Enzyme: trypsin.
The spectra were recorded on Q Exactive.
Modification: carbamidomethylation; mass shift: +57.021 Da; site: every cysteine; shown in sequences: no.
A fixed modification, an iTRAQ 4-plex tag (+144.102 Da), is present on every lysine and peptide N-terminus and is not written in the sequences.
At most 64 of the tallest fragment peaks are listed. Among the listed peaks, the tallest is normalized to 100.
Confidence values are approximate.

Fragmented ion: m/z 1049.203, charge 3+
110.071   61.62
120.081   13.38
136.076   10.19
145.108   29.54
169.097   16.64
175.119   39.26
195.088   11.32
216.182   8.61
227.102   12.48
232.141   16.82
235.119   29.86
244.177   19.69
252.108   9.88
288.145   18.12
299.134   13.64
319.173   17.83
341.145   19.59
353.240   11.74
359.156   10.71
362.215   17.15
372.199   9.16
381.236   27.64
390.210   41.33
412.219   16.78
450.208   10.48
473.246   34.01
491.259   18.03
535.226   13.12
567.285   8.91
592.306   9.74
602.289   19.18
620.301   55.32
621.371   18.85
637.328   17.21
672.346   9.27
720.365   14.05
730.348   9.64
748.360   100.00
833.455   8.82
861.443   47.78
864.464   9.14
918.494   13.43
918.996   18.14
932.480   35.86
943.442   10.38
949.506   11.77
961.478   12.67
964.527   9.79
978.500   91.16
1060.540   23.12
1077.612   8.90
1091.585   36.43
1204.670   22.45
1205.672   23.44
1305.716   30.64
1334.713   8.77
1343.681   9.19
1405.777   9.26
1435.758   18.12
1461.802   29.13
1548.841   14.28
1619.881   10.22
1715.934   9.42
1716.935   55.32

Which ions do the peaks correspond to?
175.12 y1 +R | 567.29 y4 +YQT | 978.50 y8 | 1091.59 y9 +L | 1204.67 y10 +I | 1305.72 y11 +T | 1461.80 y13 +GV | 232.14 b1 +S | 319.17 b2 +S | 390.21 b3 +A | 491.26 b4 +T | 620.30 b5 +E | 748.36 b6 +Q | 861.44 b7 +L | 932.48 b8 +A | 1060.54 b9 +Q | 961.48 y8-NH3 | 372.20 b3-H2O | 473.25 b4-H2O | 602.29 b5-H2O | 730.35 b6-H2O | 362.22 a3 | 592.31 a5 | 720.37 a6 | 195.09 int. HG | 227.10 int. PE | 252.11 int. NH | 299.13 int. PSN | 341.15 int. PEN | 359.16 int. TEQ | 412.22 int. LPSN | 535.23 int. PENHG | 110.07 immonium H | 120.08 immonium F | 136.08 immonium Y | 145.11 whole tag | 1205.67 y10 isotope

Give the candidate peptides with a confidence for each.
  SSATEQLAQFPENHGVTILPSNLYQTR | 99%

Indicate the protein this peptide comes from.
Leucine rich repeat containing 37 (Lrrc37, A2A9H6), residues 460 to 486.